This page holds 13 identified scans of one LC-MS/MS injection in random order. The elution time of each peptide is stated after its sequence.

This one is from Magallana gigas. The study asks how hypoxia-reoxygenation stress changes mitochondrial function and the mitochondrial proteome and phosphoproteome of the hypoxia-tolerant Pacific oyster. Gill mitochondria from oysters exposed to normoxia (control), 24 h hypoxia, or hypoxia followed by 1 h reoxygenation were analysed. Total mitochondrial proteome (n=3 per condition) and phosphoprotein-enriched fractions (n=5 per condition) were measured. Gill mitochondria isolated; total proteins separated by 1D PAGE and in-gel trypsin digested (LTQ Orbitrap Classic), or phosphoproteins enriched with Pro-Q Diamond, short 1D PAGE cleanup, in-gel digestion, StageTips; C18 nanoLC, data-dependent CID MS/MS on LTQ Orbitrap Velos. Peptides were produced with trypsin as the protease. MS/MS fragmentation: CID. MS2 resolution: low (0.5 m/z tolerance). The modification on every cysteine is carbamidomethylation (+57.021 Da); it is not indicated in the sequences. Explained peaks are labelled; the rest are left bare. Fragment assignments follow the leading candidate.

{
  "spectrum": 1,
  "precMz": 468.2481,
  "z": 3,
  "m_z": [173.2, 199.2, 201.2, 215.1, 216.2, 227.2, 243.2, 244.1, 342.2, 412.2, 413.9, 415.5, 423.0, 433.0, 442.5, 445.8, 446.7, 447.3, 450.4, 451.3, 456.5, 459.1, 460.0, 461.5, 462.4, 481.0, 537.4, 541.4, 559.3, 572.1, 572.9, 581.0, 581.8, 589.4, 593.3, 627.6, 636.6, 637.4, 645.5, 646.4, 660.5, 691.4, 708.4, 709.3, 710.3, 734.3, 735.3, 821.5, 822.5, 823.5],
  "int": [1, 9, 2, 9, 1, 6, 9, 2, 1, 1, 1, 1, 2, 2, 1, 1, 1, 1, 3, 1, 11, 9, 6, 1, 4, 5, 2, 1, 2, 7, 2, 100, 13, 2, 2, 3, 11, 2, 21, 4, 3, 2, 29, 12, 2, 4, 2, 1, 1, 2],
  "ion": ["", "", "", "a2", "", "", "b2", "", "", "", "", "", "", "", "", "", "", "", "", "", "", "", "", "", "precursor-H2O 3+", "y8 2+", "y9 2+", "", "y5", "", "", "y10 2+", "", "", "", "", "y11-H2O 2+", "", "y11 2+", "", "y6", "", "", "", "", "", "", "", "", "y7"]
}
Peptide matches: {"LESIHYTVQQGK": "secure"}
RT (min): 42.6

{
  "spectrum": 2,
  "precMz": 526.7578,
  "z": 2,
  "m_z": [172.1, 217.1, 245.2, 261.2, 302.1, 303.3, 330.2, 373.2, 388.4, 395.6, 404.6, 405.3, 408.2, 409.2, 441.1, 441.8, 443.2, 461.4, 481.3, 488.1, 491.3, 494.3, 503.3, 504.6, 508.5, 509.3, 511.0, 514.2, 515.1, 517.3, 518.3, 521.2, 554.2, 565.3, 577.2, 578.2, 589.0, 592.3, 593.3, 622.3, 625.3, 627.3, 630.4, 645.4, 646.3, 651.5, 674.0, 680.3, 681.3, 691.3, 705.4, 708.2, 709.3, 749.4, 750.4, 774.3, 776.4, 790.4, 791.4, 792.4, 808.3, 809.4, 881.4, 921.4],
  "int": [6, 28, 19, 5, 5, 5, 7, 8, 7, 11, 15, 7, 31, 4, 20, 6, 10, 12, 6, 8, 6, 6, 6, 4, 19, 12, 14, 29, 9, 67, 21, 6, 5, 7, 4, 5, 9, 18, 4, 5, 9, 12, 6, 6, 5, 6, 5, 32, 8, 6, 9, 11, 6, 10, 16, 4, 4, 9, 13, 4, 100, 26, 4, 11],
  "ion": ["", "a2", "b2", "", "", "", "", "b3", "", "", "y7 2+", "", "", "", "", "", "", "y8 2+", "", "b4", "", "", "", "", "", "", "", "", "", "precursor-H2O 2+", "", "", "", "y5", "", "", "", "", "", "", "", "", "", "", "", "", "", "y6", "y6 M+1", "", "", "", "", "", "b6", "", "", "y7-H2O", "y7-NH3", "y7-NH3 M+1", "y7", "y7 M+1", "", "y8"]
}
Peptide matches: {"MLQDFDGVK": "secure"}
RT (min): 69.0

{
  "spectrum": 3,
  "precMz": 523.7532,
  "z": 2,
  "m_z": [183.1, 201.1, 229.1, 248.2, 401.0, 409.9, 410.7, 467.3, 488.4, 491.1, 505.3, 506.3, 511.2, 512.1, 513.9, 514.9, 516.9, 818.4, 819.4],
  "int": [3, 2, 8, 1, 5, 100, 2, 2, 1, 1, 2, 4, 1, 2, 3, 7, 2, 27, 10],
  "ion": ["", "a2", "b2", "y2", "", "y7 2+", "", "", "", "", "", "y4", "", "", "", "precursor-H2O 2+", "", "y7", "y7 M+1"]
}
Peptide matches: {"LDPNTEETK": "secure"}
RT (min): 16.8

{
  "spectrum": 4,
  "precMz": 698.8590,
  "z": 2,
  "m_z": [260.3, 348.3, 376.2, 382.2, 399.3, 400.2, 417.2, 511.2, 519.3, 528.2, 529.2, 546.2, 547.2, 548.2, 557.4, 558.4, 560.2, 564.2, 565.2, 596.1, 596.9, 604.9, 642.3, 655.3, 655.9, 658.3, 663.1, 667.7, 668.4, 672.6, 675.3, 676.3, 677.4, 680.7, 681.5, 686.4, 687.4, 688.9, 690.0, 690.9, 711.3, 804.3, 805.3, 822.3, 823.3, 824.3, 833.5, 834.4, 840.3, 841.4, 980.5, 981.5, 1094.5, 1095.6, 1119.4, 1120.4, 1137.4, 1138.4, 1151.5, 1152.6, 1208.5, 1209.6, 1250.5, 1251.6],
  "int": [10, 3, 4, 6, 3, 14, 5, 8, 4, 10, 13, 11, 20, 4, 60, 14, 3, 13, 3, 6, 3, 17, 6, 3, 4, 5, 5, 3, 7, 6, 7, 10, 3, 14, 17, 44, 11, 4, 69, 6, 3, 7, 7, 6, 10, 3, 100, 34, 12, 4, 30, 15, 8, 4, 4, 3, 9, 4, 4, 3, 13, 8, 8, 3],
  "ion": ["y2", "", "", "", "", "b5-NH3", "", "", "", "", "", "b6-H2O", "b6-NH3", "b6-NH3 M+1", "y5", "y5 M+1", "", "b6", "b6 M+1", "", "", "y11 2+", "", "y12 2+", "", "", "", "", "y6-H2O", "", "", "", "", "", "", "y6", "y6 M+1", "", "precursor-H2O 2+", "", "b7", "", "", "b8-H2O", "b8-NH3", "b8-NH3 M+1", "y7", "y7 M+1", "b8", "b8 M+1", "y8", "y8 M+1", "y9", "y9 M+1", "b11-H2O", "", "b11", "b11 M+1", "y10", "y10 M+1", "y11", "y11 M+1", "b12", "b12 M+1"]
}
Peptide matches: {"STGGNFFEPTVLK": "secure"}
RT (min): 93.3

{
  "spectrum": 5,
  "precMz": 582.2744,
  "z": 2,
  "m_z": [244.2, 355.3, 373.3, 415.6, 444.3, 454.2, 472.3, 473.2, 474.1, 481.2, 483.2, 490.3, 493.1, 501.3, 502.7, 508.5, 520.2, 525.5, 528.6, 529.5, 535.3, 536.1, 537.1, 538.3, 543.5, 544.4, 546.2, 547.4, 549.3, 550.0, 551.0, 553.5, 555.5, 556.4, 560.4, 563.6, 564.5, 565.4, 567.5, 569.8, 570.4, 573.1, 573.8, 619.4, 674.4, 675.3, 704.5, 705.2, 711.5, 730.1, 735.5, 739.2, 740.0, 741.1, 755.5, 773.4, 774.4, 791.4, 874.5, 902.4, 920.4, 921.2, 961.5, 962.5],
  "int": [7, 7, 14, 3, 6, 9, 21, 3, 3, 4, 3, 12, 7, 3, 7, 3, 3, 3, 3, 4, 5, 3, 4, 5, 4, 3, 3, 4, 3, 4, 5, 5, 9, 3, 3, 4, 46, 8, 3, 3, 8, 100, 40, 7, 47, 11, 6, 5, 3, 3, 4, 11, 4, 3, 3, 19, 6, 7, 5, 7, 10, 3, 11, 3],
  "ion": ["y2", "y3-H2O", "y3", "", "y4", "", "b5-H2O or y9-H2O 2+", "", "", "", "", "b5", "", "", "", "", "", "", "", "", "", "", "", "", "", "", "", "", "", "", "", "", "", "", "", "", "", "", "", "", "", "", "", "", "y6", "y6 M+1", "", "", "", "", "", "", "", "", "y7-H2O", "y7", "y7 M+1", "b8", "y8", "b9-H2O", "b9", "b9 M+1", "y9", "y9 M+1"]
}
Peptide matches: {"SDSTVTEAEPK": "secure"}
RT (min): 21.9

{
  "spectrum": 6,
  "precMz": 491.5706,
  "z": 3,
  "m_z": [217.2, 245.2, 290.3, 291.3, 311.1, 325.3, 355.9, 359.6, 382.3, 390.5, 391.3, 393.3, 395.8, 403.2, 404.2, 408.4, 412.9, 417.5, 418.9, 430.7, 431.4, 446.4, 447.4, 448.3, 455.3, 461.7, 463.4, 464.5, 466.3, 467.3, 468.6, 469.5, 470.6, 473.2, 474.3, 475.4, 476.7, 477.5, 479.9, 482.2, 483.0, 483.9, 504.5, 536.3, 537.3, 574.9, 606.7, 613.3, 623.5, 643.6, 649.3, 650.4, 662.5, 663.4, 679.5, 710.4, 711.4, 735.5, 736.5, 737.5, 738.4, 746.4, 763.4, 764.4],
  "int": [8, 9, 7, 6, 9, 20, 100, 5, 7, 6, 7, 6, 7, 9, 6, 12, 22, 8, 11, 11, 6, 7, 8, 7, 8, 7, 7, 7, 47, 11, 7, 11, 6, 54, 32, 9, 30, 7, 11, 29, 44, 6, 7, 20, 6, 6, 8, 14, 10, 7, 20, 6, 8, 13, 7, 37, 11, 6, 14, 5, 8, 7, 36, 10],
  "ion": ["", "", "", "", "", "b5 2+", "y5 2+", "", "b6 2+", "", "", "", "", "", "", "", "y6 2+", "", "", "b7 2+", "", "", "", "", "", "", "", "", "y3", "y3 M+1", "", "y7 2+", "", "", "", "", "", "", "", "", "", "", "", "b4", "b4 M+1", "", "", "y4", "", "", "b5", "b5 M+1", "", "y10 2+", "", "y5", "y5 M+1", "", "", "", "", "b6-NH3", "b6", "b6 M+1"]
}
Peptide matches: {"FCEVLNPFYQR": "secure"}
RT (min): 110.6

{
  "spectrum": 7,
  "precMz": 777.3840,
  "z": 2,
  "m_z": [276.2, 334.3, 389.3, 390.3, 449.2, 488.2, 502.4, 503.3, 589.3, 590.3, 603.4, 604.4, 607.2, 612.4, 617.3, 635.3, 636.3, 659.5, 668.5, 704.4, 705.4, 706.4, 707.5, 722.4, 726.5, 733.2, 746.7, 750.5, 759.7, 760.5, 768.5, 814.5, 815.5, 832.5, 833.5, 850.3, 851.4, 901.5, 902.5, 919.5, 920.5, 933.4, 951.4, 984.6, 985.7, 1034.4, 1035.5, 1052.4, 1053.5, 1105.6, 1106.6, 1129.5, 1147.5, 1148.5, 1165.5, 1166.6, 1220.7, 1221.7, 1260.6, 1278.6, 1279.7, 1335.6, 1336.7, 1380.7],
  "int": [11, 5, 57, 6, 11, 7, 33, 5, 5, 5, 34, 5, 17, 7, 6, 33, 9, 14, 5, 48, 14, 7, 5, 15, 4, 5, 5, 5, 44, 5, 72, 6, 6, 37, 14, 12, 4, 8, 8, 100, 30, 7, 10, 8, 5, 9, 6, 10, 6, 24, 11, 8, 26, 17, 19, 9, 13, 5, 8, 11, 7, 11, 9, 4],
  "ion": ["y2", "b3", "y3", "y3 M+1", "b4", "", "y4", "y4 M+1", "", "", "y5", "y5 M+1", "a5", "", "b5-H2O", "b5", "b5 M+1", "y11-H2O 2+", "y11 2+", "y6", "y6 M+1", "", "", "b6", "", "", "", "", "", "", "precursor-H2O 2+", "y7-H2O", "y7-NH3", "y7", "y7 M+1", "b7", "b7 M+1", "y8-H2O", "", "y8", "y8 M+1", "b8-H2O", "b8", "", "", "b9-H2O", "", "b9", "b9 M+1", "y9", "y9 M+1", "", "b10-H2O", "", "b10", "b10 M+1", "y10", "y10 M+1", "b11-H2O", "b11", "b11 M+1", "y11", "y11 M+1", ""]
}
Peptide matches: {"AFDDWSQTTILTR": "secure"}
RT (min): 115.1

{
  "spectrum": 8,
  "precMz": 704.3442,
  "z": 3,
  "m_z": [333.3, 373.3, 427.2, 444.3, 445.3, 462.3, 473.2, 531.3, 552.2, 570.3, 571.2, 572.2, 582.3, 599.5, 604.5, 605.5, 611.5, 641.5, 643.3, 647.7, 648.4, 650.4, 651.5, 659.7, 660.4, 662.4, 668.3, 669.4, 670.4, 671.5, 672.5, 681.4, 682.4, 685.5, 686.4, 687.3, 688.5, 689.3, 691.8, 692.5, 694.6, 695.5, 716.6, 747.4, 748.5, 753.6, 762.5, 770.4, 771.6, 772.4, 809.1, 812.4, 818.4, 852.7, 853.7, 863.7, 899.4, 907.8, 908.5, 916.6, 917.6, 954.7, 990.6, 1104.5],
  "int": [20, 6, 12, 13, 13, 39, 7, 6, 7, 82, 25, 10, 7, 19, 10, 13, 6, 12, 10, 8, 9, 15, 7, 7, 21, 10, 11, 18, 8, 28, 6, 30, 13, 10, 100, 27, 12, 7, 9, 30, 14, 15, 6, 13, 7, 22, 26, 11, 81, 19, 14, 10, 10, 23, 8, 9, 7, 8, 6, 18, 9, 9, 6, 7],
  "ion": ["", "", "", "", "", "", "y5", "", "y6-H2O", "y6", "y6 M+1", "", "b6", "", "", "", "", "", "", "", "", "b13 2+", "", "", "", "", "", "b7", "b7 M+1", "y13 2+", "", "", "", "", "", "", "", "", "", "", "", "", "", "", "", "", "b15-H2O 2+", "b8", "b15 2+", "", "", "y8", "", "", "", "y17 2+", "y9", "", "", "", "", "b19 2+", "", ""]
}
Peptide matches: {"AKGEPVSTPTEDSLEPGPDGK": "secure"}
RT (min): 51.8

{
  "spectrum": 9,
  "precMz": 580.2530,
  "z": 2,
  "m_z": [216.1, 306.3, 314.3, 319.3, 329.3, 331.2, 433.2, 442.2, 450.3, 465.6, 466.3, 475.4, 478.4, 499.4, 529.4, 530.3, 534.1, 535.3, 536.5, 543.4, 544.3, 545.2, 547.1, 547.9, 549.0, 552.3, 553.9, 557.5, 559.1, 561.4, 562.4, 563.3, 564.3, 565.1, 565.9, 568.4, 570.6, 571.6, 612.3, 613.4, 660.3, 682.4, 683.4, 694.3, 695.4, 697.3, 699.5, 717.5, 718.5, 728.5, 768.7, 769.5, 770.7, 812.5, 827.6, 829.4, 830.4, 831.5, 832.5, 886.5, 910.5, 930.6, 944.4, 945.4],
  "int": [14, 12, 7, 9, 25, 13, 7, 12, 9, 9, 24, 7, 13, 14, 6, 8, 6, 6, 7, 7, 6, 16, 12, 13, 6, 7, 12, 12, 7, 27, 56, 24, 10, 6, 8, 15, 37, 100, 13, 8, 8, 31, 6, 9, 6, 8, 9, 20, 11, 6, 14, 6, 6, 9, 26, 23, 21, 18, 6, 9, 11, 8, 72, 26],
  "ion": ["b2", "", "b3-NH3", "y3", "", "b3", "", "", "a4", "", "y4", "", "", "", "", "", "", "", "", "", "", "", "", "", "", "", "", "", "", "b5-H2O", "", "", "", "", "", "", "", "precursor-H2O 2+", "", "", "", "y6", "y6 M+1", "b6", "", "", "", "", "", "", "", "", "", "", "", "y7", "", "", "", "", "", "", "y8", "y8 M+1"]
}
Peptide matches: {"SQDFTDFGSR": "secure"}
RT (min): 69.5

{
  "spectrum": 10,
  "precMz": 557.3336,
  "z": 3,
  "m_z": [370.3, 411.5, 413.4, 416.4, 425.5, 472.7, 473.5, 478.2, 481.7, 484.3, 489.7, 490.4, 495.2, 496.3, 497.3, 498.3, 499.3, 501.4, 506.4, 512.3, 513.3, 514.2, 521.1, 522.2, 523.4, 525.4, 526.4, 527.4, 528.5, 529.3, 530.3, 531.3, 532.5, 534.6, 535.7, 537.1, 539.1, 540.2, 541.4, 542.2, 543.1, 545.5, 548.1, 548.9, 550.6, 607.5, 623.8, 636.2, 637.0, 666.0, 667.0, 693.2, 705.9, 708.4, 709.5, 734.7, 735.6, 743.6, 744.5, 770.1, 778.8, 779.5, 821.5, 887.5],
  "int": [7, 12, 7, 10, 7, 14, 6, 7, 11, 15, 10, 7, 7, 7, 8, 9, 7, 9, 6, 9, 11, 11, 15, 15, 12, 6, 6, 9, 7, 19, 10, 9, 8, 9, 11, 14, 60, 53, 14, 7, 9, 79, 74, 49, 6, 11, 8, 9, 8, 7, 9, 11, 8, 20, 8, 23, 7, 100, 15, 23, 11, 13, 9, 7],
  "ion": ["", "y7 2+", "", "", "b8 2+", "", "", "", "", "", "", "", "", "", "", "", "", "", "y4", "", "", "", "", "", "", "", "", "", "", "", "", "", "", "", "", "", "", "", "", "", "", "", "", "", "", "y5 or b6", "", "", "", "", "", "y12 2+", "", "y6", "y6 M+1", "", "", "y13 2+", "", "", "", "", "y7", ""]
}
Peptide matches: {"IATLAHEILTTVLFK": "probable"}
RT (min): 156.3

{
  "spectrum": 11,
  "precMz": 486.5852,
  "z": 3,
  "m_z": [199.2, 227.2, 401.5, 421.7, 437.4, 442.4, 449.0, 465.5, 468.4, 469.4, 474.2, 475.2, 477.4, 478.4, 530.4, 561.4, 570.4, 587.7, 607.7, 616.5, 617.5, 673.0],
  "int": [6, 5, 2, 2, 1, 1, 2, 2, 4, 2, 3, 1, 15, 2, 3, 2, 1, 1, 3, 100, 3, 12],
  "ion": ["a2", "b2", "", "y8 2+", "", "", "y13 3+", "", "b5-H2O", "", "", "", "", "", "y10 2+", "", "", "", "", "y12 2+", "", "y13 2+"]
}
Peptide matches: {"LLGDSMTGITNHAK": "secure"}
RT (min): 63.9

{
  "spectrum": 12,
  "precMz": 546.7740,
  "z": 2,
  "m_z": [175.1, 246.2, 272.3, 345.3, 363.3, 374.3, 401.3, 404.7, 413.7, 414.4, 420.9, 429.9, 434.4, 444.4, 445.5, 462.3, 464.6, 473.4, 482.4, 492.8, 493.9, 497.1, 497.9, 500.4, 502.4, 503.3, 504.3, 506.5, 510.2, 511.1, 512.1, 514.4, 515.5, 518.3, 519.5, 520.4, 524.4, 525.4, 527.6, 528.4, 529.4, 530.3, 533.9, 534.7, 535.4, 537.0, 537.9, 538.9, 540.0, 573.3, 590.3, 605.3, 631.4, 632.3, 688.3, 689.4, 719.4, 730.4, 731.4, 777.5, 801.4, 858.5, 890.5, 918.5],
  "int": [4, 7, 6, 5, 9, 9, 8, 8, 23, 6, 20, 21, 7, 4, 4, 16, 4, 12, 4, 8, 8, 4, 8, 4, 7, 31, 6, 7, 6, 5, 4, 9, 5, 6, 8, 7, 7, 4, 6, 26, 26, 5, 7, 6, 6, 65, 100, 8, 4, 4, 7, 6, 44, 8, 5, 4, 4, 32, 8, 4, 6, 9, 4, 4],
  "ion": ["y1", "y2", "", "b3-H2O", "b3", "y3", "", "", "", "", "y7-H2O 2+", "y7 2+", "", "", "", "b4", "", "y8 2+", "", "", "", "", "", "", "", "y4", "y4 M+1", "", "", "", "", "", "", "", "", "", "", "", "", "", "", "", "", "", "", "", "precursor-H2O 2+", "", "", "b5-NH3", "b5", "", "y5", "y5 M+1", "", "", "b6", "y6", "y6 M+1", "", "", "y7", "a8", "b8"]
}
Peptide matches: {"FSQVQEQAR": "secure"}
RT (min): 21.4

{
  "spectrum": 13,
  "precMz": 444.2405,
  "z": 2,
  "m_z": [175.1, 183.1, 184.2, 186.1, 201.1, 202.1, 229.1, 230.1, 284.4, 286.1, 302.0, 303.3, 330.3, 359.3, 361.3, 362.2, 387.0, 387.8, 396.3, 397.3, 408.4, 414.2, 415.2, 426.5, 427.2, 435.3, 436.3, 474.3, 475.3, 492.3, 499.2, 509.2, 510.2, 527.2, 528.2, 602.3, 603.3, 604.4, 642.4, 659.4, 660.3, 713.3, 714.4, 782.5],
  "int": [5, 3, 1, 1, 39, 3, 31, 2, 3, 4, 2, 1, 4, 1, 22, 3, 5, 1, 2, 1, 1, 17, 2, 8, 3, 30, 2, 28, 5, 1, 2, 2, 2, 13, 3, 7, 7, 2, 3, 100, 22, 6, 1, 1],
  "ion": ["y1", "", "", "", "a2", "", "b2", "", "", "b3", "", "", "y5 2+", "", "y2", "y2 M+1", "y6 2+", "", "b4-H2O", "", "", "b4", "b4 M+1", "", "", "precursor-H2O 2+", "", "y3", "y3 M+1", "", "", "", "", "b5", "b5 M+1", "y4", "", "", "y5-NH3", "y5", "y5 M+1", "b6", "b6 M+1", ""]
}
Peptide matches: {"DLGQIWR": "secure"}
RT (min): 93.5